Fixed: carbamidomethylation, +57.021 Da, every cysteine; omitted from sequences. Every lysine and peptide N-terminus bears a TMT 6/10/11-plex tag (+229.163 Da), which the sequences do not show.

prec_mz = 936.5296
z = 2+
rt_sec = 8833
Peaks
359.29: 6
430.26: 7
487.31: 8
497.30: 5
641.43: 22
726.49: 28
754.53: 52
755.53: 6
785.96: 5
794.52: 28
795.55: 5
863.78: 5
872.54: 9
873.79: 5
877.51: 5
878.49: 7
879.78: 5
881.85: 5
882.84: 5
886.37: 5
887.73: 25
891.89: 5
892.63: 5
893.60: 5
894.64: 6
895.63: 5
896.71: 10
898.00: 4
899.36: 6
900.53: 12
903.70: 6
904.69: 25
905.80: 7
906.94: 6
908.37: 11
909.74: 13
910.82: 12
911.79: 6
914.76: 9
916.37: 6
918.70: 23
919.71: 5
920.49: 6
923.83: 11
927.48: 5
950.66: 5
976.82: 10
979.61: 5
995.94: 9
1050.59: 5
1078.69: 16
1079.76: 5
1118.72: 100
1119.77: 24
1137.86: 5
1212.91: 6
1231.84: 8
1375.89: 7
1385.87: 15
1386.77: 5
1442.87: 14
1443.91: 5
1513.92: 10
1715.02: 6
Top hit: EAGPGIPAGVPSLPQPR
Probability correct: 0.99
Modifications: only the fixed ones
Molecular formula: C81[13C]4H139N22[15N]O24
Calculated monoisotopic mass: 1871.0468 Da
Explained intensity: 61%
Protein: Spectrin beta chain (Sptbn4, Q8VIE5)
Protein positions: 2330-2346
Taxon: Mus musculus
Order taken from the database: P4-G5, P7-A8, P11-L13, P14-R17
Assignments:
b1+ 359.29
b2+ 430.26
b3+ 487.31
y4+ 497.30
b5+ 641.43
a6+ 726.49
b6+ 754.53
b6+ isotope 755.53
y7+ 794.52
y7+ isotope 795.55
y8+ 893.60
a8+ 894.64
b8-H2O+ 904.69
b8-H2O+ isotope 905.80
y9+ 950.66
b9+ 979.61
a10+ 1050.59
b10+ 1078.69
b10+ isotope 1079.76
y11+ 1118.72
y11+ isotope 1119.77
y12+ 1231.84
b13+ 1375.89
y14+ 1385.87
y14+ isotope 1386.77
y15+ 1442.87
y15+ isotope 1443.91
y16+ 1513.92

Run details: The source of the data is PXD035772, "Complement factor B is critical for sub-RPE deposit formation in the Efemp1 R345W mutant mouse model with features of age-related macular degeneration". Species of origin: Mus musculus. Digestion was done with trypsin. The instrument was Orbitrap Fusion Lumos, and the fragmentation method was CID. MS2 resolution: low (0.5 m/z tolerance).